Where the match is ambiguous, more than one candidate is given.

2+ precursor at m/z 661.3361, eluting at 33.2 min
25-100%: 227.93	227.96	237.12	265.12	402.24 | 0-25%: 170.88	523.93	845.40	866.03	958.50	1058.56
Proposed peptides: {"TYVLDNDVPSAK": "strong"}
Mods: none
Elemental formula: C58H92N14O21
Theoretical neutral mass: 1320.6561 Da
Precursor mass error: +1.1 ppm
Bond coverage: 4 of 11
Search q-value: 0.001
Measured neutral mass: 1320.658 Da
Peaks accounted for: 402.24: y4; 845.40: y8; 958.50: y9; 265.12: b2; 237.12: a2

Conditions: The study covers Mus musculus and Heterocephalus glaber. Conditions of this sample: extract: in-gel tryptic digest. The proteins were cleaved with trypsin. How were the spectra acquired? On Orbitrap Exploris 480, using HCD.